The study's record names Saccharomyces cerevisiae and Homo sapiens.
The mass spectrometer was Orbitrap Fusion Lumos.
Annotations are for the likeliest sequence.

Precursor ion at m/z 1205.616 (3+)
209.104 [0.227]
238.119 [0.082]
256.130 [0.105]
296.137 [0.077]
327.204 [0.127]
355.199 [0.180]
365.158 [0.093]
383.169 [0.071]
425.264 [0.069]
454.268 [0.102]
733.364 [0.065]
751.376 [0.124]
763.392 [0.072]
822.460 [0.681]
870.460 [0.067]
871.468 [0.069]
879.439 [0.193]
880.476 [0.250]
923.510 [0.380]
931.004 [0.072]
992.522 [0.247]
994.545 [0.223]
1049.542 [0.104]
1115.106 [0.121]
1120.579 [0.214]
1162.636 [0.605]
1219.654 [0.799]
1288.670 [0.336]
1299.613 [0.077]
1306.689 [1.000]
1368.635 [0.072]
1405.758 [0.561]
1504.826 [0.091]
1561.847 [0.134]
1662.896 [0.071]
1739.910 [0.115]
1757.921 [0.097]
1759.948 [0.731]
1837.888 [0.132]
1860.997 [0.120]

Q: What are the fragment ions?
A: 425.264 y3 +HLR; 822.460 y7; 923.510 y8 +T; 994.545 y9 +A; 1162.636 y11 +PA; 1306.689 y13 +SG; 1405.758 y14 +V; 1504.826 y15 +V; 1561.847 y16 +G; 1662.896 y17 +T; 1759.948 y18 +P; 880.476 y18 2+; 1860.997 y19 +T; 931.004 y19 2+; 1115.106 y23 2+; 209.104 b2 +AH; 296.137 b3 +S; 383.169 b4 +S; 751.376 b8; 879.439 b9 +Q; 992.522 b10 +L; 1049.542 b11 +G; 1120.579 b12 +A; 1219.654 b13 +V; 871.468 y18-H2O 2+; 365.158 b4-H2O; 733.364 b8-H2O; 1288.670 b14-H3PO4; 1368.635 b14-H2O; 1757.921 b19-H3PO4; 1837.888 b19-H2O; 238.119 internal SPA-H2O; 256.130 internal SPA; 355.199 internal PTGV; 454.268 internal PTGVV

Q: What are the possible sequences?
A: {"AHSSPASLQLGAVS[+79.9663]PGTLTPTGVVSGPAATPTAQHLR": "99%"}